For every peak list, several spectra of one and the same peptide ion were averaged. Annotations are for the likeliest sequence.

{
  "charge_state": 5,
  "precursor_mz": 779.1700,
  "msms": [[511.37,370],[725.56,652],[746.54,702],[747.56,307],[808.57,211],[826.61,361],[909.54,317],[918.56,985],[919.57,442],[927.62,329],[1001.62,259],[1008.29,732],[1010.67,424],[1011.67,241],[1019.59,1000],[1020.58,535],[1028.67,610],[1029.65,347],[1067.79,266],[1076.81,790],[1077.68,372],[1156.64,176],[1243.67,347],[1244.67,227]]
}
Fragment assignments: b7 at 725.56, y6 at 746.54, y6 isotope at 747.56, b8-H2O at 808.57, b8 at 826.61, y8 at 918.56, y8 isotope at 919.57, b9 at 927.62, y9-H2O at 1001.62, y18++ at 1008.29, b10-H2O at 1010.67, y9 at 1019.59, y9 isotope at 1020.58, b10 at 1028.67, b10 isotope at 1029.65, y19-H2O++ at 1067.79, y19++ at 1076.81, y10 at 1156.64, y11 at 1243.67, y11 isotope at 1244.67
Ranked matches:
- [Acetyl]-TIAKGPDTTTWIWNLHADAHDFDSHTGDLEEISR (probable)
Modifications: acetylation on the N-terminus | Formula: C171H251N47O58 | Calculated monoisotopic mass: 3890.8136 Da | Matched intensity: 88% | Bond coverage: 11 of 33 | Stretches of unproven order: T1-D7, W11-L15, A17-D23, G27-D28, L29-R34

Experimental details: This one is from Zea mays. Fragmentation | HCD. Fragment tolerance: 0.5 m/z.